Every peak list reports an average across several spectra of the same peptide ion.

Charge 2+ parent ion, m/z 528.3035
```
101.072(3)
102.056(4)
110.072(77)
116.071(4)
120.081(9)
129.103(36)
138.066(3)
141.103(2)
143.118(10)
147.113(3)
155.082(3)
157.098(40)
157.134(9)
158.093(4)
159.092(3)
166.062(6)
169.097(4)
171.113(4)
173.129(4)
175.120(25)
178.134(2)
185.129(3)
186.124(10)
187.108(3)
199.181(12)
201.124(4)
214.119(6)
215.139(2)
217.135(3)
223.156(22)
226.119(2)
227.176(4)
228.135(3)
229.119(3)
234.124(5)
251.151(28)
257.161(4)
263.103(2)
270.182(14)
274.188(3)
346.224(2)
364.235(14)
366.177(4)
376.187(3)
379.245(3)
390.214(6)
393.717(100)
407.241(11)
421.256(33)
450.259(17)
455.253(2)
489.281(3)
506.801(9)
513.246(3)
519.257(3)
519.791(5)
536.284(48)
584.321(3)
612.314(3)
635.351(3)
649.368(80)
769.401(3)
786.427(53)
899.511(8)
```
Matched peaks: 110.072: immonium H, 120.081: immonium F, 129.103: a1, 157.098: b1, 158.093: y1-NH3, 175.120: y1, 201.124: internal ID-CO, 223.156: internal LH-CO, 229.119: internal ID, 251.151: internal LH, 257.161: y2-NH3, 263.103: internal DF, 270.182: b2, 274.188: y2, 364.235: internal LHI, 366.177: internal HID, 376.187: internal IDF, 379.245: a3, 393.717: y6++, 407.241: b3, 421.256: y3, 450.259: y7++, 513.246: internal HIDF, 519.257: y4-NH3, 519.791: precursor-NH3++, 536.284: y4, 635.351: b5, 649.368: y5, 769.401: y6-NH3, 786.427: y6, 899.511: y7
Likeliest peptide: [Carbamyl]-LLHIDFVR
Reliability: very high, 99%
Mods: carbamylation on the N-terminus | Matched intensity: 82% | Order not shown by the fragments: none

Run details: The material is from Escherichia coli. Spectra were acquired by HCD fragmentation.